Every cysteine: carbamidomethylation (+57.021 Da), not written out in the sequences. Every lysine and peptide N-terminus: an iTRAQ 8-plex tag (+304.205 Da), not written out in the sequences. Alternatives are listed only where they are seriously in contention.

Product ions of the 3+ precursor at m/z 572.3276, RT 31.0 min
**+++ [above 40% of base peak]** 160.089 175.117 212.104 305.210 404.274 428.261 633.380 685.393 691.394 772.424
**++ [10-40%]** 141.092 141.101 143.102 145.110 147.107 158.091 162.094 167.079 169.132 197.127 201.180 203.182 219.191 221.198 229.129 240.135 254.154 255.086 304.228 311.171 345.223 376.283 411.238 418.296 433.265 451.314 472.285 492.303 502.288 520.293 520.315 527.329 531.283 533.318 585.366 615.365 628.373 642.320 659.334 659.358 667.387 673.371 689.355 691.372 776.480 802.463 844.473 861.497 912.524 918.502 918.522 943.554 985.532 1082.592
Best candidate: QSIPNVLQGEVAR 99%
Modified residues: only the fixed ones; Formula: C67[13C]7H127N22[15N]O23; Monoisotopic mass: 1713.9680 Da; Precursor mass error: -4.1 ppm; Share of listed intensity explained: 34%
Ion assignments: [(305.210, "whole tag"), (633.380, "b(3)"), (772.424, "y(7)"), (175.117, "y(1)"), (433.265, "b(1)"), (502.288, "b(2)-H2O"), (844.473, "b(5)"), (520.293, "b(2)"), (531.283, "y(5)"), (659.334, "y(6)"), (615.365, "b(3)-H2O"), (1082.592, "y(10)"), (158.091, "y(1)-NH3"), (229.129, "y(2)-NH3"), (642.320, "y(6)-NH3"), (492.303, "a(2)"), (943.554, "b(6)"), (985.532, "y(9)"), (345.223, "y(3)")]

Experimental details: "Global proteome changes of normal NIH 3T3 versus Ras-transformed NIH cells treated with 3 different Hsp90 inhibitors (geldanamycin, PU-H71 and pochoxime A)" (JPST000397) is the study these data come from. Species: Mus musculus. Sample conditions: material: cultured fibroblast cells; time: 24 h treatment; medium: DMEM with 10% fetal bovine serum; mixed in run: normal NIH-3T3 and Ras-transformed NIH-3T3 cells treated with vehicle (DMSO), geldanamycin, PU-H71 or pochoxime A. Proteins were subjected to digestion with trypsin. Instrument of acquisition: TripleTOF 5600.